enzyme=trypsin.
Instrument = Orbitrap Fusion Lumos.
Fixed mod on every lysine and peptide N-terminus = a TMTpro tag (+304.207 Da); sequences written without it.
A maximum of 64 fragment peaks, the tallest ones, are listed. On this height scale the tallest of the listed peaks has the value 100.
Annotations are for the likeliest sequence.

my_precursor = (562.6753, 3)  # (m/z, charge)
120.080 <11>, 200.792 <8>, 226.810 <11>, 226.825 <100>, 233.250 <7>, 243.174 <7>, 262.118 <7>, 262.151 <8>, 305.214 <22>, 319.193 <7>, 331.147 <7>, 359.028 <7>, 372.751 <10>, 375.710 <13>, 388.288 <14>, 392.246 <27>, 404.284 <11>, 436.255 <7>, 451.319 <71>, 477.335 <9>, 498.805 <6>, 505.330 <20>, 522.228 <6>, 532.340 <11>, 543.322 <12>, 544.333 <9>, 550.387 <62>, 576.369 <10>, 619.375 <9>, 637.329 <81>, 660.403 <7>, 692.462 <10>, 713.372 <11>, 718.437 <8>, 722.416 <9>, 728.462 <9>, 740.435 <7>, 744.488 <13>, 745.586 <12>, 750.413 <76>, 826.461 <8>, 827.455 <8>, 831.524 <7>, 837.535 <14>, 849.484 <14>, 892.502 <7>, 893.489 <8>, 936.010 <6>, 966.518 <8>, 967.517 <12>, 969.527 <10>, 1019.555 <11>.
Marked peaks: 451.319 (y1 +K), 550.387 (y2 +V), 837.535 (y5 +TSV), 436.255 (b1 +M), 637.329 (b3 +SN), 750.413 (b4 +L), 849.484 (b5 +V), 1019.555 (b7-H2O), 722.416 (a4), 305.214 (intact tag)
ID: MSNLVTSVVK
Assignment confidence: 0.99
Mods: only the fixed ones; Elemental formula: C62[13C]14H134N14[15N]4O21S; Monoisotopic mass: 1685.0043 Da; Precursor error: -0.1 ppm; Bond coverage: 6 of 9; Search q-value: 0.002; Precursor neutral mass: 1685.004 Da
Likely interfering peptide: SQVVLLPPVK [z=3] - 619.375 (b3), 718.437 (b4), 744.488 (y4), 831.524 (b5)